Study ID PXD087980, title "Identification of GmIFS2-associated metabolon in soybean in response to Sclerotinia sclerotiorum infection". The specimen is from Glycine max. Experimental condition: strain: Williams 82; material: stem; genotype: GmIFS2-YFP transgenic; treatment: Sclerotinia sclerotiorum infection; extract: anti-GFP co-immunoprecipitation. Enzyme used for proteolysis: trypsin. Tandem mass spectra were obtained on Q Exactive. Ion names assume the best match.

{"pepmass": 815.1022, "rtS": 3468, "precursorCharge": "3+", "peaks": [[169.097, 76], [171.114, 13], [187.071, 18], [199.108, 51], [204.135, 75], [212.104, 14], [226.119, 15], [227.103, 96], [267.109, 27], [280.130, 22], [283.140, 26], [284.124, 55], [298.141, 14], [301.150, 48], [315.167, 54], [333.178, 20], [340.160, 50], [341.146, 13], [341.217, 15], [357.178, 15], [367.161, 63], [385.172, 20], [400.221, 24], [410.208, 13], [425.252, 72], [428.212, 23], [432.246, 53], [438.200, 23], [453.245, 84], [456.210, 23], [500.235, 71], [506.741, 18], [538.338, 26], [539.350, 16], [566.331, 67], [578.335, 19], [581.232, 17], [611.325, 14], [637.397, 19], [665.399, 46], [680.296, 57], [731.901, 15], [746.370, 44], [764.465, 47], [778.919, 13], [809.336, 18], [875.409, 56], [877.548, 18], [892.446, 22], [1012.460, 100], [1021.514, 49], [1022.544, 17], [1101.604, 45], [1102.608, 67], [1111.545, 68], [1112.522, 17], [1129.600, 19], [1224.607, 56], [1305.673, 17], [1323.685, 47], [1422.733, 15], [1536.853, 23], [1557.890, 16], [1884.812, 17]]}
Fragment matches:
ion	m/z
y2 +GK	204.135
y3 +E	333.178
y4 +V	432.246
y7 +AQD	746.370
y8 +E	875.409
y9 +H	1012.460
y9++	506.741
y10 +V	1111.545
y11 +I	1224.607
y12 +V	1323.685
y13 +V	1422.733
b2 +AP	169.097
b3 +E	298.141
b5 +GT	456.210
b12	1021.514
y3-H2O	315.167
y12-H2O	1305.673
y23-NH3++	1129.600
b3-H2O	280.130
b5-H2O	438.200
b13-H2O	1102.608
a5	428.212
PAG internal	226.119
PAGG internal	283.140
PEG internal	284.124
PAGGG internal	340.160
GGLL internal	341.217
PEGT internal	385.172
PAGGGL internal	453.245
Call: APEGTPAGGGLLVVIVHEAQDVEGK
Reliability: 99%
Modified residues: none
Molecular formula: C107H175N29O36
Calculated monoisotopic mass: 2442.2755 Da
Intensity explained: 52%
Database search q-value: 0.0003
Precursor neutral mass: 2442.285 Da
Order taken from the database: A1-P2, G4-T5, P6-L12, A19-D21, G24-K25